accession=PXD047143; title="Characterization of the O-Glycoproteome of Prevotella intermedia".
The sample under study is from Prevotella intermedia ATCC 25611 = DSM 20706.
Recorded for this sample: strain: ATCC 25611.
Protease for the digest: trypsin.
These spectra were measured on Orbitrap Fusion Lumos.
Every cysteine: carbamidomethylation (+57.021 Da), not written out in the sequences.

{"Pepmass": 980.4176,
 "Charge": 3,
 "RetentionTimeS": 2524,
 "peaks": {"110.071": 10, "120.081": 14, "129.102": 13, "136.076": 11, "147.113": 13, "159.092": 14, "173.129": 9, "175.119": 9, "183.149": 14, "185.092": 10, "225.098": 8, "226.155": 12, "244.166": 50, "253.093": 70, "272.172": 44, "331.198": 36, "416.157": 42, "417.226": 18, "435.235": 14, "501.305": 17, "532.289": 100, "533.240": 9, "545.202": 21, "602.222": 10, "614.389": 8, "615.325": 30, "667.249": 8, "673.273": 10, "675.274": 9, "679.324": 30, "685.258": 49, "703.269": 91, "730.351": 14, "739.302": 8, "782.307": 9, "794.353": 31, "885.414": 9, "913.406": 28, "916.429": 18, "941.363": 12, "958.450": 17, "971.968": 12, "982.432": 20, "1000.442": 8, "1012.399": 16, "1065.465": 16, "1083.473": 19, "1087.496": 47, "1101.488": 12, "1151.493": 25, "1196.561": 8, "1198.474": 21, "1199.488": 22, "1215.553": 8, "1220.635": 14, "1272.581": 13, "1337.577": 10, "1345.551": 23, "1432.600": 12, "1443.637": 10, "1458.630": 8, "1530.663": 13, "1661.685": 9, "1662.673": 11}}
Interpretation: DHYEGTPLSTLNDCGQGNWDM[Oxidation]PYRP
Assignment confidence: confident, 99%
Not ruled out: none
Elemental formula: C125H179N35O44S2; Monoisotopic mass: 2938.2287 Da; Precursor error: +0.8 ppm; Intensity explained: 67%; Backbone bonds with an ion: 15 of 24; Neutral mass: 2938.231 Da; Cleavage: one end was not made by the enzyme; Residues the ladder does not order: D1-H2, P7-L8, L11-D13, C14-Q16, G17-W19, R24-P25
Marked peaks: y4 at 532.289 | b6 at 703.269 | b2 at 253.093 | b6-H2O at 685.258 | y9-CH4SO at 1087.496 | y2 at 272.172 | b3 at 416.157 | y6 at 794.353 | y5 at 679.324 | y5-CH4SO at 615.325 | b8 at 913.406 | y9 at 1151.493 | b4 at 545.202 | b9-H2O at 982.432 | b10-H2O at 1083.473 | y3-H2O at 417.226 | y7-CH4SO at 916.429 | immonium W at 159.092 | y3 at 435.235 | y6-CH4SO at 730.351 | y11-CH4SO at 1272.581 | b10 at 1101.488 | y12-CH4SO at 1432.600 | immonium Y at 136.076 | b5 at 602.222 | immonium H at 110.071 | b13 at 1443.637 | b7-H2O at 782.307 | a8 at 885.414 | a6 at 675.274 | y14-CH4SO at 1661.685 | b11-H2O at 1196.561 | a2 at 225.098 | b9 at 1000.442 | y10-CH4SO at 1215.553